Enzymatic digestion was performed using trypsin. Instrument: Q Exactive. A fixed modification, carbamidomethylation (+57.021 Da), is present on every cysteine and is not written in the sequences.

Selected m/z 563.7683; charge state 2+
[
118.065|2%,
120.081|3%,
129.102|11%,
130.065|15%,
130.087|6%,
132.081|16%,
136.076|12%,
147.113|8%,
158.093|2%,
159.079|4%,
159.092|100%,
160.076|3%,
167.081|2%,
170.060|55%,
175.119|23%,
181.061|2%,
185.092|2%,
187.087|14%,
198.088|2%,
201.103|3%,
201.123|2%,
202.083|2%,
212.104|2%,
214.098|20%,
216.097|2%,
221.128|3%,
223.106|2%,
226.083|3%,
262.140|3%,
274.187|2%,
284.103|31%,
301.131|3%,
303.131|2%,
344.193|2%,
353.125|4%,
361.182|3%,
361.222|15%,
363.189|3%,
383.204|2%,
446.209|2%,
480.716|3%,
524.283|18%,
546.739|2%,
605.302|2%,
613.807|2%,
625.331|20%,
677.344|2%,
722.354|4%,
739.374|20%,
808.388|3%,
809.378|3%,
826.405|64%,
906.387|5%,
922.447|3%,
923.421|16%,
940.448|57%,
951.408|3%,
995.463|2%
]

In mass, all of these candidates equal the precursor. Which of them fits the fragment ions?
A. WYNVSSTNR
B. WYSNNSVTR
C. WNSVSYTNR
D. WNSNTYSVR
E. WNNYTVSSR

WNSNTYSVR, choice D.

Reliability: very high
Assignments:
m/z 136.076: immonium Y
m/z 158.093: y1-NH3
m/z 159.092: immonium W
m/z 175.119: y1
m/z 198.088: internal-NT-H2O
m/z 202.083: internal-NS
m/z 216.097: internal-NT
m/z 274.187: y2
m/z 284.103: b2-NH3
m/z 301.131: b2
m/z 303.131: internal-SNT
m/z 344.193: y3-NH3
m/z 361.182: y6-H2O++
m/z 361.222: y3
m/z 524.283: y4
m/z 625.331: y5
m/z 722.354: y6-NH3
m/z 739.374: y6
m/z 808.388: y7-H2O
m/z 809.378: y7-NH3
m/z 826.405: y7
m/z 923.421: y8-NH3
m/z 940.448: y8